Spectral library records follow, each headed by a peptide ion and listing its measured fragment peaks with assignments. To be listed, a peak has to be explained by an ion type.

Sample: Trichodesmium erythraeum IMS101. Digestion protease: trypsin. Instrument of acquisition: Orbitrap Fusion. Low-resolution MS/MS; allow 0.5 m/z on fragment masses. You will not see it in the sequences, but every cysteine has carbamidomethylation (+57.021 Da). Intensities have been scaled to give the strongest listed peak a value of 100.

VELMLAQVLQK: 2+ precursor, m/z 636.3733
147.05 9 y1
201.03 53 a2
211.07 6 b2-H2O
229.08 100 b2
258.05 18 y2-NH3
275.17 14 y2
342.08 36 b3
388.20 28 y3
389.16 7 y3 iso1
469.15 7 y4-H2O
473.14 8 b4
487.14 22 y4
558.26 10 a5
568.22 12 b5-H2O
615.31 17 y5
616.31 6 y5 iso1
639.23 5 b6-H2O
669.28 7 y6-NH3
686.28 52 y6
785.29 7 b7
799.43 54 y7
800.45 25 y7 iso1
930.44 35 y8
931.48 14 y8 iso1
1043.50 21 y9
1044.55 16 y9 iso1
Chance of being right: 99%

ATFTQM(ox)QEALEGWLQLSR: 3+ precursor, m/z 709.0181
154.99 6 b2-H2O
158.01 8 y1-NH3
159.07 37 Imm-W
173.06 15 b2
175.05 14 y1
244.05 11 y2-H2O
262.13 15 y2
357.09 8 y3-H2O
375.18 26 y3
376.11 6 y3 iso1
403.13 8 b4-H2O
486.14 13 y4-NH3
503.21 47 y4
504.20 8 y4 iso1
531.16 10 b5-H2O
549.18 6 b5
616.25 71 y5
617.28 18 y5 iso1
678.16 7 b6-H2O
802.32 43 y6
803.32 13 y6 iso1
824.26 7 b7
842.33 6 y7-NH3
859.41 100 y7
860.42 44 y7 iso1
953.30 16 b8
954.40 10 b8 iso1
970.40 8 y8-H2O
971.32 6 y8-H2O iso1
988.40 64 y8
989.36 29 y8 iso1
1006.31 7 b9-H2O
1024.29 18 b9
1101.46 24 y9
1102.48 15 y9 iso1
1172.50 8 y10
Chance of being right: 99%

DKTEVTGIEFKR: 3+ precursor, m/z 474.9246
173.10 49 b3^2
175.13 62 y1
303.06 56 y2
366.19 33 b7^2 or y6-H2O^2
375.16 33 y6^2
450.24 57 y3
579.32 100 y4
850.41 43 y7
Chance of being right: 99%